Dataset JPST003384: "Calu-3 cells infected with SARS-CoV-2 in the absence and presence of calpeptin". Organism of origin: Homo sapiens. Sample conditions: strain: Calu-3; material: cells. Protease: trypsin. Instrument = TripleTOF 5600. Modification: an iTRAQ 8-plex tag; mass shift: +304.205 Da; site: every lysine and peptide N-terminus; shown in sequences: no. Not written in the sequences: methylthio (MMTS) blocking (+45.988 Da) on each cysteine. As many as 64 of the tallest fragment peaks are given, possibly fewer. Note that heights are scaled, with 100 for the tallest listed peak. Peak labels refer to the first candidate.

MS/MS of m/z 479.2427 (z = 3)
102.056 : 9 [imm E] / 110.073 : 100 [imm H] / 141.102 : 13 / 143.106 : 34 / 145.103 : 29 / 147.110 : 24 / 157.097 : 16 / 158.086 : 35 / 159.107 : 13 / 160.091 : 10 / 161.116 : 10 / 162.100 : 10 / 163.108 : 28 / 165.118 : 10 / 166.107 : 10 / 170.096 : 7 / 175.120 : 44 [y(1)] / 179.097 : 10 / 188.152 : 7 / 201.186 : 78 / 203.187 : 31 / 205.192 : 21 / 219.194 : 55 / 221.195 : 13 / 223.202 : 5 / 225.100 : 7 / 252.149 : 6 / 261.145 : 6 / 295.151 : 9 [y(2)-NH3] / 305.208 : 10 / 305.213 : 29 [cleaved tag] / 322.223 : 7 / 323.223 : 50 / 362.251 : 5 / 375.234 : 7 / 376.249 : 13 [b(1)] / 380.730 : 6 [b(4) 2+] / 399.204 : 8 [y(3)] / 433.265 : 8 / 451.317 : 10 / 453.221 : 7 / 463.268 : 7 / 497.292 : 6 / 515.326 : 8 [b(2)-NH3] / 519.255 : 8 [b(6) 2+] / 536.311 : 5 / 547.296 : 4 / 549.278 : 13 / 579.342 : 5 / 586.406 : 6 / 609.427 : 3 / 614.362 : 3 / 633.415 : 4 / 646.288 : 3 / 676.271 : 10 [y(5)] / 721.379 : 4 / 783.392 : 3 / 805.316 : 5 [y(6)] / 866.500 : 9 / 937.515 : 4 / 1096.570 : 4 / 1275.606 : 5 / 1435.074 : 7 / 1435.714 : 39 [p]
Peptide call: ARVECQSHR
Probability: 95%
Monoisotopic mass: 1434.7127 Da
Share of listed intensity explained: 30%
Bonds covered: 5 of 8
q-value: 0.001
Protein's organism: Homo sapiens